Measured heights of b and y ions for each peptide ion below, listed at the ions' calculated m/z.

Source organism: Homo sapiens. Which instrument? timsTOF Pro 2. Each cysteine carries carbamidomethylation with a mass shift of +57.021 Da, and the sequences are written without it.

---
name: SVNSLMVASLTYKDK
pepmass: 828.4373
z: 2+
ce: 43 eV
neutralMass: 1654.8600
m_z: [262.14, 301.15, 388.18, 390.23, 501.27, 553.30, 632.31, 654.35, 731.38, 802.41, 854.46, 925.50, 1024.57, 1155.61, 1268.69, 1355.72, 1469.77]
int: [16, 37, 53, 100, 28, 43, 39, 52, 28, 28, 29, 55, 65, 12, 12, 39, 27]
annotation: ["y2", "b3", "b4", "y3", "b5", "y4", "b6", "y5", "b7", "b8", "y7", "y8", "y9", "y10", "y11", "y12", "y13"]

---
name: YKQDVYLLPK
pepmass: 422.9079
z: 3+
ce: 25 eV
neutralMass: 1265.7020
m_z: [244.17, 357.25, 420.22, 470.33, 535.25, 633.40, 634.32, 797.38]
int: [100, 14, 63, 60, 59, 71, 34, 73]
annotation: ["y2", "y3", "b3", "y4", "b4", "y5", "b5", "b6"]

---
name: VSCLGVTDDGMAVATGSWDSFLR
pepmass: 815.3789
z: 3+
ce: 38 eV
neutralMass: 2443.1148
m_z: [347.14, 517.24, 522.30, 616.31, 637.33, 823.41, 910.44, 967.46, 1068.51, 1135.48, 1139.55, 1206.51, 1305.58]
int: [35, 63, 88, 56, 29, 100, 31, 15, 52, 56, 39, 32, 16]
annotation: ["b3", "b5", "y4", "b6", "y5", "y6", "y7", "y8", "y9", "b11", "y10", "b12", "b13"]

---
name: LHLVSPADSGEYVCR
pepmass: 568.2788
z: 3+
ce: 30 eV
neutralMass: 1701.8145
m_z: [251.15, 324.20, 335.15, 364.23, 434.22, 463.30, 489.26, 550.33, 553.78, 577.25, 597.28, 635.31, 647.39, 718.42, 726.32, 783.35, 833.45, 870.38, 920.48, 977.51, 1056.44, 1106.55]
int: [46, 37, 41, 56, 84, 95, 12, 100, 21, 10, 55, 20, 41, 39, 41, 55, 11, 33, 10, 21, 23, 53]
annotation: ["b2", "b6++", "y2", "b3", "y3", "b4", "b10++", "b5", "b11++", "y10++", "y4", "b12++", "b6", "b7", "y5", "y6", "b8", "y7", "b9", "b10", "y9", "b11"]